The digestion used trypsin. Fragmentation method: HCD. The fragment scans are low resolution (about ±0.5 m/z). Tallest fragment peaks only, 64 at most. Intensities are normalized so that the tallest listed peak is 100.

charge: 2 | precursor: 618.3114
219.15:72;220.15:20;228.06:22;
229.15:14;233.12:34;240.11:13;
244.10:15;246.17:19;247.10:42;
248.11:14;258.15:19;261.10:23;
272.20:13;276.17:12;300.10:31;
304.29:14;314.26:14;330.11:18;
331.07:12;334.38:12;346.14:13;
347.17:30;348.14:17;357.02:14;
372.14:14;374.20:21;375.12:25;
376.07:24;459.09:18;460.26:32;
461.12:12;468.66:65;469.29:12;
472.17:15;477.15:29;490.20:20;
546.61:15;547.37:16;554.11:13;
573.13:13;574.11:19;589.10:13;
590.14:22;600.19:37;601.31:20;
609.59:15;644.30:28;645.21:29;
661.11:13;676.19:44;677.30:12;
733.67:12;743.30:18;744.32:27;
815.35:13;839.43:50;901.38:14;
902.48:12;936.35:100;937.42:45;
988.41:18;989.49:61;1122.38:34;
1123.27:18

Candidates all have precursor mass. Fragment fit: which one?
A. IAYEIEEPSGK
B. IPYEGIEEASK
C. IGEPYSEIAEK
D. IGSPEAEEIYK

C, IGEPYSEIAEK. Compare the matched b and y ions: 4 for A, 4 for B, 10 for C and 3 for D.

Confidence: 0.99
Identified fragments:
ion	m/z
y2	276.17
y3	347.17
y4	460.26
y5	589.10
y6	676.19
y7	839.43
y8	936.35
y8^2	468.66
y10	1122.38
b3	300.10
y2-H2O	258.15
a3	272.20
precursor-H2O^2	609.59
y4 iso1	461.12
y6 iso1	677.30
y8 iso1	937.42
y10 iso1	1123.27